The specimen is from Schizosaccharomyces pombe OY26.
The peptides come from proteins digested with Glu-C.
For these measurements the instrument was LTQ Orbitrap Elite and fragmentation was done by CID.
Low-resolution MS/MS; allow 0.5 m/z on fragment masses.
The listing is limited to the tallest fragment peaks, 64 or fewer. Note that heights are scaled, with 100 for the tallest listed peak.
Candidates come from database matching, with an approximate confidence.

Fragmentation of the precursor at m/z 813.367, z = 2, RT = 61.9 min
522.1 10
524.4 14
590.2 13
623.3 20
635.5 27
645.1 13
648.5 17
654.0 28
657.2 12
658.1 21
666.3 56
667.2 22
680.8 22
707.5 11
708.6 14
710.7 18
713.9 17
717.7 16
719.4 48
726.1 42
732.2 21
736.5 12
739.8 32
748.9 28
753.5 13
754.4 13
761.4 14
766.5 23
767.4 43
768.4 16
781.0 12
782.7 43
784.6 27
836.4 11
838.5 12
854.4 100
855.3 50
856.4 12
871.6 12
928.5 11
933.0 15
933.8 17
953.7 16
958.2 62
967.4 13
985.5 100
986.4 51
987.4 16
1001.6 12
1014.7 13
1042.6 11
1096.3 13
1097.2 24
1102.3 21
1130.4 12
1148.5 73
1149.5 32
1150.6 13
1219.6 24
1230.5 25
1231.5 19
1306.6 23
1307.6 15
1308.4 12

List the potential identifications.
TSMSAYMSSRKTFE
Estimated confidence: 99%
Next best: -

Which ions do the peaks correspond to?
m/z 524.4: y4
m/z 623.3: b6-H2O
m/z 654.0: y11++
m/z 666.3: b12++
m/z 719.4: y12++
m/z 739.8: b13++
m/z 767.4: y6
m/z 768.4: y6 M+1
m/z 836.4: y7-H2O
m/z 854.4: y7
m/z 855.3: y7 M+1
m/z 967.4: y8-H2O
m/z 985.5: y8
m/z 986.4: y8 M+1
m/z 1102.3: b10
m/z 1148.5: y9
m/z 1149.5: y9 M+1
m/z 1219.6: y10
m/z 1230.5: b11
m/z 1231.5: b11 M+1
m/z 1306.6: y11
m/z 1307.6: y11 M+1

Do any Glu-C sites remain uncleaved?
No, none.

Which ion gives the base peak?
That's y8 at m/z 985.5, in other words the last 8 residues (MSSRKTFE), charge 1+.

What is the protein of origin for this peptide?
Heat shock protein 90 homolog (swo1, P41887), residues 597 to 610.